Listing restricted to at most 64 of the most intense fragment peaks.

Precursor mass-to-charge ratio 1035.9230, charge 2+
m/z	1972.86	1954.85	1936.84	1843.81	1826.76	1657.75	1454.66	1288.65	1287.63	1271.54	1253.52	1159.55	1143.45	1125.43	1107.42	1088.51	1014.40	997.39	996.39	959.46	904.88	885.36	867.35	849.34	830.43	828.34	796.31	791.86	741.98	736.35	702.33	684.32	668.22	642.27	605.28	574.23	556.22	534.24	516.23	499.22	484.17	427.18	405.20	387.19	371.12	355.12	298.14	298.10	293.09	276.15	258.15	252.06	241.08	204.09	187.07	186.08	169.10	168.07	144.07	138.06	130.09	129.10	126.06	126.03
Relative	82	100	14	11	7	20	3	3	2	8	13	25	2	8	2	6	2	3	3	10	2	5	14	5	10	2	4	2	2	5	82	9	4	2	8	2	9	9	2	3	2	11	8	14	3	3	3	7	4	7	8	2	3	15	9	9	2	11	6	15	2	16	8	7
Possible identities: {"EGEGES(ph)DKAEEKPAEEEK": "99%"}
PTMs: phosphorylation on S6
Elemental formula: C80H128N21O41P
Monoisotopic mass: 2069.8314 Da
Precursor mass error: +0.0 ppm
Matched intensity: 48%
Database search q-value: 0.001
Protein's organism: Exaiptasia diaphana
Stretches of unproven order: E1-G2, E3-D7, E17-K18
Peak identities:
276.15: y2
405.20: y3
534.24: y4
605.28: y5
702.33: y6
830.43: y7
959.46: y8
1088.51: y9
1159.55: y10
1287.63: y11
187.07: b2
129.10: y1-H2O
130.09: y1-NH3
258.15: y2-H2O
387.19: y3-H2O
516.23: y4-H2O
684.32: y6-H2O
736.35: y13-H3PO4++
1657.75: y15-H3PO4
1843.81: y17-H3PO4
298.10: b3-H2O
355.12: b4-H2O
484.17: b5-H2O
885.36: b9-H3PO4
1014.40: b10-H3PO4
1143.45: b11-H3PO4
1271.54: b12-H3PO4
1826.76: b17-H3PO4
169.10: int(PA)
298.14: int(PAE)
427.18: int(PAEE)
556.22: int(PAEEE)

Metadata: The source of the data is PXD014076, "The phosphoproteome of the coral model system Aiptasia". Organism: Exaiptasia diaphana. The sample: material: whole anemones; extract: TiO2 phosphopeptide enrichment after high pH fractionation. Enzymatic digestion was performed using trypsin. Where isotope peaks gave a fragment's charge, it was converted to its singly charged m/z.